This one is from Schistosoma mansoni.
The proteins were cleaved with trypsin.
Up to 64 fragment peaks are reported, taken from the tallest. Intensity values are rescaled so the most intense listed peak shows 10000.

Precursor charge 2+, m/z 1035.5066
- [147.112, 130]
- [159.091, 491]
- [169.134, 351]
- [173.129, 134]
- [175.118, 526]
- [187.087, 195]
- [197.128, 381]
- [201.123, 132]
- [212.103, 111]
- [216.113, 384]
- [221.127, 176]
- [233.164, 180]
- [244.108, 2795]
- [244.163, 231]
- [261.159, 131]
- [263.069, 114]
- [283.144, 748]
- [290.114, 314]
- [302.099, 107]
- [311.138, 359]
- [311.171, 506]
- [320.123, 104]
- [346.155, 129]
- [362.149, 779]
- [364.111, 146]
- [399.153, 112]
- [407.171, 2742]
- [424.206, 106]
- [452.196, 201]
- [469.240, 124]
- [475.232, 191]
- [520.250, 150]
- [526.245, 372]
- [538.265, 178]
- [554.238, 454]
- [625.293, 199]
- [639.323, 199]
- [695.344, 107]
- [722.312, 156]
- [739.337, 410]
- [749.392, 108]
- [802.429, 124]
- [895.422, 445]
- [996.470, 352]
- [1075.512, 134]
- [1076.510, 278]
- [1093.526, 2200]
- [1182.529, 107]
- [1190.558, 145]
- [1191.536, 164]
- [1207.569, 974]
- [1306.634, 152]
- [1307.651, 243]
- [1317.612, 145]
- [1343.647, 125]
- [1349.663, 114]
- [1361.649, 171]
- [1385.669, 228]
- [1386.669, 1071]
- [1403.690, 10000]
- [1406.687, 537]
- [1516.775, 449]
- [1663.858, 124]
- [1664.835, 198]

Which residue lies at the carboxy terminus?
That is arginine (R).

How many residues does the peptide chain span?
18 residues in total.

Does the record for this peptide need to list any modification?
None.

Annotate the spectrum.
175.118 (y1), 538.265 (y4), 625.293 (y5), 739.337 (y6), 895.422 (y8), 996.470 (y9), 1093.526 (y10), 1207.569 (y11), 1306.634 (y12), 1403.690 (y13), 1516.775 (y14), 1663.858 (y15), 244.108 (b2), 407.171 (b3), 554.238 (b4), 520.250 (y4-H2O), 722.312 (y6-NH3), 1075.512 (y10-H2O), 1076.510 (y10-NH3), 1385.669 (y13-H2O), 1386.669 (y13-NH3), 216.113 (a2), 526.245 (a4), 169.134 (internal PV-CO), 197.128 (internal PV), 212.103 (internal NP), 233.164 (internal FI-CO), 261.159 (internal FI), 283.144 (internal YF-CO), 311.138 (internal YF), 311.171 (internal PVN), 469.240 (internal PTGVN), 159.091 (W immonium)

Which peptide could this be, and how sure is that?
GWYFIPVNPTGVNSSFER
Confidence: 0.99

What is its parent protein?
NADH dehydrogenase [ubiquinone] 1 beta subcomplex subunit 5, mitochondrial (G4LYK7), residues 175 to 192.